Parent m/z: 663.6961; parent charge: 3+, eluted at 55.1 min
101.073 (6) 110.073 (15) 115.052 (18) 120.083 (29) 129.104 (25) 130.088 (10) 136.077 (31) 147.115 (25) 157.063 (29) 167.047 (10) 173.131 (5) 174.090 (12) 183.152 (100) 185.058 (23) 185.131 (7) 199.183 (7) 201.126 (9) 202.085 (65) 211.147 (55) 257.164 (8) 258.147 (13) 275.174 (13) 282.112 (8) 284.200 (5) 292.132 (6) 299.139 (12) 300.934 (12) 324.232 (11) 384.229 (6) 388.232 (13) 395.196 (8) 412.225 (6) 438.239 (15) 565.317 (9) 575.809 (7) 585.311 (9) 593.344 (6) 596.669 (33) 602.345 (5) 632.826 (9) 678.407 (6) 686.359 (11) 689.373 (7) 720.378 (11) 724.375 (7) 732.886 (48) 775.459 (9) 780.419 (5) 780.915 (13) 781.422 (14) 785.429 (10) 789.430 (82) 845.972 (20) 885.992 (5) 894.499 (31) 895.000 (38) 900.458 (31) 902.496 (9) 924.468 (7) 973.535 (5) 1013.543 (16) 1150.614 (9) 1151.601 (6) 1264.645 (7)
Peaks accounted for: {"147.12": "y1 +K", "275.17": "y2 +Q", "438.24": "y3 +Y", "585.31": "y4 +F", "686.36": "y5 +T", "785.43": "y6 +V", "900.46": "y7 +D", "1013.54": "y8 +I", "1150.61": "y9 +H", "575.81": "y9 2+", "1264.65": "y10 +N", "632.83": "y10 2+", "689.37": "y11 2+ +L", "732.89": "y12 2+ +S", "789.43": "y13 2+ +I", "845.97": "y14 2+ +I", "894.50": "y15 2+ +P", "596.67": "y15 3+", "202.09": "b2 +SN", "299.14": "b3 +P", "412.23": "b4 +I", "129.10": "y1-H2O", "130.09": "y1-NH3", "257.16": "y2-H2O", "258.15": "y2-NH3", "724.38": "y12-NH3 2+", "780.42": "y13-H2O 2+", "780.92": "y13-NH3 2+", "885.99": "y15-NH3 2+", "185.06": "b2-NH3", "282.11": "b3-NH3", "395.20": "b4-NH3", "174.09": "a2", "384.23": "a4", "173.13": "internal IS-CO", "183.15": "internal PI-CO", "201.13": "internal IS", "211.15": "internal PI", "292.13": "internal YQ", "324.23": "internal PII", "101.07": "immonium Q", "110.07": "immonium H", "120.08": "immonium F", "136.08": "immonium Y", "781.42": "y13-NH3 2+ 13C", "895.00": "y15 2+ 13C"}
Best candidate: SNPIISLNHIDVTFYQK
ID confidence: 0.99
Calculated mass: 1988.0367 Da
Mass error: +14.9 ppm
Explained intensity: 84%
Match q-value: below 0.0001
Residues whose order the peaks leave open: S1-N2

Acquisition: The sample: material: bacterial cells; medium: meat simulation medium; time: exponential growth phase. Proteins were subjected to digestion with trypsin. Instrument and fragmentation method: Q Exactive HF-X, HCD.